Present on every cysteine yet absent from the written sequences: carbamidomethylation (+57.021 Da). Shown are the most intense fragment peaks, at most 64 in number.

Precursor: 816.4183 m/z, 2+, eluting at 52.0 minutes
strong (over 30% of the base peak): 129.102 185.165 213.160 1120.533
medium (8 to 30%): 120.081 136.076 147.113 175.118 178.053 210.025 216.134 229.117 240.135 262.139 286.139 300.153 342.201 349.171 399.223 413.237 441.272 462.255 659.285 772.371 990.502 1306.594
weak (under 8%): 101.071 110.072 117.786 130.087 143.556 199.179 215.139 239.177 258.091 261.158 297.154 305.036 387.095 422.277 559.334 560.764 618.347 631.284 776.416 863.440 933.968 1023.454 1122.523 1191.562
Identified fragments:
y2	262.139
y3	349.171
y4	462.255
y6	618.347
y8	776.416
y9	863.440
y11	1120.533
y11^2	560.764
y12	1191.562
y13	1306.594
b2	213.160
b4	441.272
a2	185.165
int(SK)	216.134
int(LD)	229.117
int(PC)	258.091
int(LDA)	300.153
int(LLD)	342.201
int(LLDA)	413.237
Peptide: VLLDAPCSGTGVISKD
Chance of being right: 0.99
Modified residues: only the fixed ones; Calculated mass: 1630.8236 Da; Precursor mass error: -1.0 ppm; Cleavages seen: 10 of 15; Source protein: 28S rRNA (cytosine(4447)-C(5))-methyltransferase (NOP2, P46087); Residues: 457-472; Species: Homo sapiens

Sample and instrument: Sample species: Homo sapiens. Sample conditions: material: colon tissue; method: LC-MS/MS, Q Exactive HF. The experiment used HCD for fragmentation.